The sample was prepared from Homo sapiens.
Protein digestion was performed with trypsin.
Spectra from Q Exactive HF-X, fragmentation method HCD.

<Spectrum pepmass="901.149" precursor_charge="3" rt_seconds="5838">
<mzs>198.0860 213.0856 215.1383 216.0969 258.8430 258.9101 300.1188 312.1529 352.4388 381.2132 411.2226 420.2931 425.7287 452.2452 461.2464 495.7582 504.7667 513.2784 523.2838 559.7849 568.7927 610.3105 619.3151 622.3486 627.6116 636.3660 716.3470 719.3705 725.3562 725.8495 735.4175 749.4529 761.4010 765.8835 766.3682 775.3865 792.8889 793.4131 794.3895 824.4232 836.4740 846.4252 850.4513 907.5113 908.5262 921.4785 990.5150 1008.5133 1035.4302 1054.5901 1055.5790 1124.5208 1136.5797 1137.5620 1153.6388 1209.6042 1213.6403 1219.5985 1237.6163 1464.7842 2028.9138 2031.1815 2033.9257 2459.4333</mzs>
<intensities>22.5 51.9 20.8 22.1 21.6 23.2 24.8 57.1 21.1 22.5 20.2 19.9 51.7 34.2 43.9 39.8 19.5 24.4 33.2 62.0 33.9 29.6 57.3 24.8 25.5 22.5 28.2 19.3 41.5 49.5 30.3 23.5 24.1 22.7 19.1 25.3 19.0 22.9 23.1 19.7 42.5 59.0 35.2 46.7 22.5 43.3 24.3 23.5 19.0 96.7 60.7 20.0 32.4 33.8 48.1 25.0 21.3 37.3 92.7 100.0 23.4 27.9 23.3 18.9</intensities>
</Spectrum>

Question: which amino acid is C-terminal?
K = lysine.

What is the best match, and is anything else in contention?
RGIHSAIDASQTPDVVFASILAAFSK 0.99

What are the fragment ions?
1464.7842	y14
1054.5901	y10
1237.6163	b12
559.7849	b11-H2O++
619.3151	b12++
312.1529	int(PDV)
213.0856	int(PD)
425.7287	b8++
1153.6388	y11
907.5113	y9
461.2464	b9++
921.4785	b9
836.4740	y8
725.3562	b14++
495.7582	b10-H2O++
1219.5985	b12-H2O
850.4513	b8
452.2452	y4
568.7927	b11++
523.2838	y5
1136.5797	b11
735.4175	b7
610.3105	b12-H2O++
716.3470	b14-H2O++
622.3486	b6
990.5150	b10-H2O
749.4529	y7
1008.5133	b10
765.8835	b15-H2O++
198.0860	int(SQ-H2O)
381.2132	y3
636.3660	y6
216.0969	int(SQ)
411.2226	int(PDVV)
824.4232	b16++
504.7667	b10++
766.3682	b15-NH3++